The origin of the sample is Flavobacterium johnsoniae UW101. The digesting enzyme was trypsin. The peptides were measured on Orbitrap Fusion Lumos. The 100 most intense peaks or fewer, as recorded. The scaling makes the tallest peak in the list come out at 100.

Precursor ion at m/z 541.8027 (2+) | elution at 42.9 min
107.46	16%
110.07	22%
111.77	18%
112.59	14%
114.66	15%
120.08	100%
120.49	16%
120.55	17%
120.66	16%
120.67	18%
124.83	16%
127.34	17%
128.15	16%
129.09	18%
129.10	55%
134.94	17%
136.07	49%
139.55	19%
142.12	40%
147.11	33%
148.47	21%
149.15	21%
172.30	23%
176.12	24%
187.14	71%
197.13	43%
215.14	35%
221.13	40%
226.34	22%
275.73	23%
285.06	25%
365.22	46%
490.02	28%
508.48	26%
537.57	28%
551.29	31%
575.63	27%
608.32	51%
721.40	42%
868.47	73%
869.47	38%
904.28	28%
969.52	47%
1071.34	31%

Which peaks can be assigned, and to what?
120.08 = imm. F; 129.10 = y1-H2O; 147.11 = y1; 187.14 = a2; 197.13 = b2-H2O; 215.14 = b2; 365.22 = y3; 551.29 = y4; 608.32 = y5; 721.40 = y6; 868.47 = y7; 869.47 = y7 13C; 969.52 = y8

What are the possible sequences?
ITFLGWAFK, 99%

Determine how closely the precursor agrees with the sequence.
-4.8 ppm, based on a calculated m/z of 541.8053.

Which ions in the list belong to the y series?
y1, y3, y4, y5, y6, y7 and y8.

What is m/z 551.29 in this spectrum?
Identity of m/z 551.29: y4 - the last 4 residues (WAFK), charge 1+.